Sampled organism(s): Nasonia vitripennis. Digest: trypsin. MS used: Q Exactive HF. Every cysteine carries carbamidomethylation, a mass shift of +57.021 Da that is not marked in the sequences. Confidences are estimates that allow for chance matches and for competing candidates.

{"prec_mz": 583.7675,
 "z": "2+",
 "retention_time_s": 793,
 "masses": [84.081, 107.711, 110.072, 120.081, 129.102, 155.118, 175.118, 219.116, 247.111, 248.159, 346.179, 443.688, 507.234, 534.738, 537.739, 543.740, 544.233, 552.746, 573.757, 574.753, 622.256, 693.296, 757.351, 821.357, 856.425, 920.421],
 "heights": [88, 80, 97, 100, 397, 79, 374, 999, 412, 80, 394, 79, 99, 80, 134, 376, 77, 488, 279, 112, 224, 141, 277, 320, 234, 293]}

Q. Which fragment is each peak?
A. 175.12 is y1 | 219.12 is a2 | 247.11 is b2 | 346.18 is b3 | 507.23 is y4 | 622.26 is y5 | 693.30 is y6 | 821.36 is y7 | 856.43 is y8-CH4SO | 920.42 is y8

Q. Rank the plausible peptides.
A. M[Oxidation]VVQADGQM[Oxidation]R
Conf.: 99%

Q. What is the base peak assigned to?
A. m/z: 219.116 | Ion: a2 | Description: the first 2 residues (MV), charge 1+, minus CO

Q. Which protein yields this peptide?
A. glutamate synthase (NADH) (A0A7M7QRP9), residues 1118 to 1127; it is shared, with other genes numbering 2.

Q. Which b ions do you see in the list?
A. b2 and b3.

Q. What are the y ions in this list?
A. y1, y4, y5, y6, y7 and y8.